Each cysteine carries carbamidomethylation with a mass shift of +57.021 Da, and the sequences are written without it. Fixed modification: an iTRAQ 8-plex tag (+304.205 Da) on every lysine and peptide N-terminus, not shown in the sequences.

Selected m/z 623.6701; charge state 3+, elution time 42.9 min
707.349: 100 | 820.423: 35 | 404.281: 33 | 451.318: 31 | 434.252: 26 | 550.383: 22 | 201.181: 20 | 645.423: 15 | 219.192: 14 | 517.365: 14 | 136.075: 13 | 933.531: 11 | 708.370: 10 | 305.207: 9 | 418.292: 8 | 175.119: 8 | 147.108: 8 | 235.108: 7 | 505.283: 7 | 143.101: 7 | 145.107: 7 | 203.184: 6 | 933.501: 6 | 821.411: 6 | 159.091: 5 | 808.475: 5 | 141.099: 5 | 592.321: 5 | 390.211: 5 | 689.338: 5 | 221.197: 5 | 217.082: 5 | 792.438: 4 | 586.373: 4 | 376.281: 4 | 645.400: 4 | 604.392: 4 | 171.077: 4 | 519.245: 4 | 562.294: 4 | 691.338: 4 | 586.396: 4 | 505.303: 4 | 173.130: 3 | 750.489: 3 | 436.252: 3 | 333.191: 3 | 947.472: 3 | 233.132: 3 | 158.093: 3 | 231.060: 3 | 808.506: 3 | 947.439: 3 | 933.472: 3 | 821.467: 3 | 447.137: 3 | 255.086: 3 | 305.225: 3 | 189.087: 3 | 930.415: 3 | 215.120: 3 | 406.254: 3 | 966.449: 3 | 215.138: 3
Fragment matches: y1+ (175.119), y3+ (333.191), y4+ (390.211), y5+ (519.245), y9+ (966.449), b1+ (404.281), b2+ (517.365), b3+ (604.392), y1-NH3+ (158.093), b3-H2O+ (586.396), a1+ (376.281), immonium W (159.091)
Potential peptides:
  VLSIGEGGFWEGSAR [0.90]
Mods: only the fixed ones
Molecular formula: C77[13C]7H129N22[15N]O25
Monoisotopic mass: 1867.9735 Da
Share of listed intensity explained: 16%
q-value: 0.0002
Protein match: SH3 and multiple ankyrin repeat domains 2 (SHANK2, A0ABI7W471)
Taxon: Felis catus
Neutral mass: 1867.988 Da

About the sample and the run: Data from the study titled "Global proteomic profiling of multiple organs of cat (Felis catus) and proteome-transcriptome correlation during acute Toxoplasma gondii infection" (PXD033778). Taxonomy: Felis catus. Sample conditions: time: 7 days post-infection. Protein digestion was performed with trypsin. Acquired on TripleTOF 5600.